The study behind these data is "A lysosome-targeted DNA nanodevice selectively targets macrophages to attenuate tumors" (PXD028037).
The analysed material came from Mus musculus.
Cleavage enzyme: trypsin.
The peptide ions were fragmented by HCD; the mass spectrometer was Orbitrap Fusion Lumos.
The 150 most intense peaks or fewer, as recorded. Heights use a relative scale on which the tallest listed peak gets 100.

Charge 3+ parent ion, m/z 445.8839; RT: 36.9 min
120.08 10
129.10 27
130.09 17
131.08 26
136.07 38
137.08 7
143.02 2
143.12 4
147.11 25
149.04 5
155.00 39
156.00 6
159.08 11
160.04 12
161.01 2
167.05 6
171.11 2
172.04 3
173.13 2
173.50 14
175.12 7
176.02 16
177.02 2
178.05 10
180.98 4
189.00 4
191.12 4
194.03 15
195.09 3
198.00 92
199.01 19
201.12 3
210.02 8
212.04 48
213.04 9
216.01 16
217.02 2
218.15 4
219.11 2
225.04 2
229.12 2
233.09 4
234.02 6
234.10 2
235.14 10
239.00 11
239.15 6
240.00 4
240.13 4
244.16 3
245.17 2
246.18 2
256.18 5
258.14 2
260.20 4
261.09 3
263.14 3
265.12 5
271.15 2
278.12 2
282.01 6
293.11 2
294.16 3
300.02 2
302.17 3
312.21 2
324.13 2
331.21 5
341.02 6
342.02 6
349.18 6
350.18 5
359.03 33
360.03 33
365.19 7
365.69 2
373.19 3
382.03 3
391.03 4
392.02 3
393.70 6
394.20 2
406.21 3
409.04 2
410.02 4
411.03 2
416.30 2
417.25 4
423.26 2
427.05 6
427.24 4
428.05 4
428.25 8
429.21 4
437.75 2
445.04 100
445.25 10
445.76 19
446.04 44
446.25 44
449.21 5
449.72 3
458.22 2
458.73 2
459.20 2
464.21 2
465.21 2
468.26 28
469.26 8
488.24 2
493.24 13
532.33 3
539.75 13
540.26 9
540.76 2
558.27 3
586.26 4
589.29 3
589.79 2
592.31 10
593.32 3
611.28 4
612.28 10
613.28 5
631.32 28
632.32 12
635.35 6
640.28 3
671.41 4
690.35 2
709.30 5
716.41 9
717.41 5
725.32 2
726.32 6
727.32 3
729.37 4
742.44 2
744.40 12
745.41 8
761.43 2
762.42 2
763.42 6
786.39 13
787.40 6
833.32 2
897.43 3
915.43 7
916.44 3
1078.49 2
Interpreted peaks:
y1-H2O+: 129.10
y1-NH3+: 130.09
a2+: 131.08
Y immonium: 136.07
Y immonium isotope: 137.08
y1+: 147.11
b2+: 159.08
b3-H2O+: 240.13
y2+: 246.18
b3+: 258.14
GHV internal: 294.16
EGH internal: 324.13
y6++: 365.19
y6++ isotope: 365.69
y7++: 393.70
y3+: 406.21
y8-H2O++: 449.21
y8-H2O++ isotope: 449.72
y8++: 458.22
y8++ isotope: 458.73
y4+: 493.24
y9++: 539.75
y9++ isotope: 540.26
y9++ 2nd isotope: 540.76
b11-H2O++: 586.26
y10++: 589.29
y10++ isotope: 589.79
y5+: 592.31
y5+ isotope: 593.32
b7-H2O+: 726.32
y6+: 729.37
y7+: 786.39
y7+ isotope: 787.40
y8-H2O+: 897.43
y8+: 915.43
y8+ isotope: 916.44
y9+: 1078.49
Proposed peptide: SAVYEGHVSC[+57.0215]VK, very strong
Elemental formula: C57H90N16O19S
Calculated mass: 1334.6289 Da
Taxon: Mus musculus
Measured neutral mass: 1334.630 Da
Termini: one end was not made by the enzyme